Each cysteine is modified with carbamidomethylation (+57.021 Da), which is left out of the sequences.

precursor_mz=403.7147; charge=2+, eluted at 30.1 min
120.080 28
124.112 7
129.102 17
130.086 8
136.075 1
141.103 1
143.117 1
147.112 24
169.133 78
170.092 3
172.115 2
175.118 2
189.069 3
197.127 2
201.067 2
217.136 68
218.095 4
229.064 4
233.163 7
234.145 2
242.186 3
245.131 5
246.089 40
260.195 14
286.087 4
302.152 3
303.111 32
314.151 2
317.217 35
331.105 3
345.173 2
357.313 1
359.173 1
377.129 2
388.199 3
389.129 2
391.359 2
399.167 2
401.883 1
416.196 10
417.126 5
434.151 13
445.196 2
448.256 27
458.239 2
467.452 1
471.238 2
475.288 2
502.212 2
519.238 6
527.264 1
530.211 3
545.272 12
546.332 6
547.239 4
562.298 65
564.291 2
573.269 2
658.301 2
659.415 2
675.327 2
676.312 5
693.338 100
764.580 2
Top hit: IMNMGLK (confidence 99%)
Modified residues: none
Formula: C34H63N9O9S2
Backbone bonds with an ion: 6 of 6
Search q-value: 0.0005
Order not fixed by the main ion series: none
Fragment ions:
- 129.102: y1-H2O
- 130.086: y1-NH3
- 147.112: y1
- 189.069: MG internal
- 217.136: a2
- 218.095: MN-CO internal
- 242.186: y2-H2O
- 245.131: b2
- 246.089: MN internal
- 260.195: y2
- 302.152: MGL internal
- 303.111: NMG internal
- 317.217: y3
- 359.173: b3
- 377.129: MNM internal
- 416.196: NMGL internal
- 434.151: MNMG internal
- 448.256: y4
- 519.238: a5
- 530.211: b5-NH3
- 545.272: y5-NH3
- 547.239: b5
- 562.298: y5
- 676.312: y6-NH3
- 693.338: y6

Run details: Protease for the digest: trypsin. The instrument in this experiment was Orbitrap Exploris 480; ions were fragmented by HCD.